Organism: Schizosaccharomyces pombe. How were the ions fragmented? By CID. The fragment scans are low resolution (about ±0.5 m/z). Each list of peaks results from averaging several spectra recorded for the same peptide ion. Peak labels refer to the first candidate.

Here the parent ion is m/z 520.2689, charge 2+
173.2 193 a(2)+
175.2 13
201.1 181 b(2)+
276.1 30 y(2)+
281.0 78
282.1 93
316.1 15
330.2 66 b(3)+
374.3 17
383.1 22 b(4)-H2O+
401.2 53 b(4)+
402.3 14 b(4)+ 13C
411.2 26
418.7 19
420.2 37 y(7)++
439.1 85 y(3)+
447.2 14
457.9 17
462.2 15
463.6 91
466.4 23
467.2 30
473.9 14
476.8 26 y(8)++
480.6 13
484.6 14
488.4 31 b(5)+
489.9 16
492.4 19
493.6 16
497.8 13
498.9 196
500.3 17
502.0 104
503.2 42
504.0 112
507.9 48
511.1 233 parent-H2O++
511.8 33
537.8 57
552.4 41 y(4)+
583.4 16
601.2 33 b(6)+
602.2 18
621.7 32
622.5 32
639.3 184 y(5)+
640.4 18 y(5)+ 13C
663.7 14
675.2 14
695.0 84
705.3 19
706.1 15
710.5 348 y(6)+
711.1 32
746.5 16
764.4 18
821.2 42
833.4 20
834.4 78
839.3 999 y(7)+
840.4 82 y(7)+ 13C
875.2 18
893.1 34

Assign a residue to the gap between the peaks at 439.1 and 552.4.
Gap 113.3: leucine or isoleucine (L/I), residue mass 113.1.

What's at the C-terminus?
Lysine, K.

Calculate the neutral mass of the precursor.
The m/z less the proton mass (1.00728), all multiplied by 2, is 1038.523 Da.

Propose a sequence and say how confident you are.
SLEASLYEK (high)

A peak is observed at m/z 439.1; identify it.
m/z 439.1: y(3)+, the last 3 residues (YEK), charge 1+.

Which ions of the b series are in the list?
b2, b3, b4, b5 and b6.

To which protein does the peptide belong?
Endoplasmic reticulum transmembrane helix translocase (cta4, O14072), residues 760 to 768.